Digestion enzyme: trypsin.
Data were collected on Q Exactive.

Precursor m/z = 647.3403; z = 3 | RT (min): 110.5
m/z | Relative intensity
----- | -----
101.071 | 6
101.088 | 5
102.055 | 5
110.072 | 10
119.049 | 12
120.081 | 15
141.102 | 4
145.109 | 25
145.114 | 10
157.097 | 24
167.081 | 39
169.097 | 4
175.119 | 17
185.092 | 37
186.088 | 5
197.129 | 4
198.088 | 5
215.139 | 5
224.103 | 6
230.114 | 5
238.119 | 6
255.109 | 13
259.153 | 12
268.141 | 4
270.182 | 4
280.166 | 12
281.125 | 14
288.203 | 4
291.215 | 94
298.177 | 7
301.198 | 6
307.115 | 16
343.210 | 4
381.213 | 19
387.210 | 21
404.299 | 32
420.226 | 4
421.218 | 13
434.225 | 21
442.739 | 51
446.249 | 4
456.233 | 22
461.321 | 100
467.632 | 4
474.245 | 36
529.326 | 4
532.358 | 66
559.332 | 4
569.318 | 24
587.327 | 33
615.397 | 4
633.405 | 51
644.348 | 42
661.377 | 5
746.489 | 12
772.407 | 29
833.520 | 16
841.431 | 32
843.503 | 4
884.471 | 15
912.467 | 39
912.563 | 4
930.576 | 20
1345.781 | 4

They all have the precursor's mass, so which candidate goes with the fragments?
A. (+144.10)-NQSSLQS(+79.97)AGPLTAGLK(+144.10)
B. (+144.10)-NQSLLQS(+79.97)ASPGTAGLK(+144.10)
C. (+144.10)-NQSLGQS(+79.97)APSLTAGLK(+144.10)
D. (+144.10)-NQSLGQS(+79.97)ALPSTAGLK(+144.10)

Selected: C, (+144.10)-NQSLGQS(+79.97)APSLTAGLK(+144.10). Matched b and y ions: 10 for A, 10 for B, 15 for C and 13 for D.

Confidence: near certain
Annotated peaks:
m/z 101.07: Imm-Q
m/z 141.10: int AP-CO
m/z 145.11: intact tag
m/z 157.10: int PS-CO
m/z 167.08: int PS-H2O
m/z 169.10: int AP
m/z 185.09: int PS
m/z 186.09: int GQ
m/z 197.13: int LT-H2O
m/z 215.14: int LT
m/z 230.11: int TAG
m/z 259.15: b1
m/z 280.17: int PSL-H2O
m/z 291.22: y1
m/z 298.18: int PSL
m/z 387.21: b2
m/z 404.30: y2
m/z 446.25: a3
m/z 456.23: b3-H2O
m/z 461.32: y3
m/z 474.25: b3
m/z 532.36: y4
m/z 559.33: a4
m/z 569.32: b4-H2O
m/z 587.33: b4
m/z 615.40: y5-H2O
m/z 633.41: y5
m/z 644.35: b5
m/z 746.49: y6
m/z 772.41: b6
m/z 833.52: y7
m/z 841.43: y15^2
m/z 912.47: b8-H3PO4
m/z 912.56: y8-H2O
m/z 930.58: y8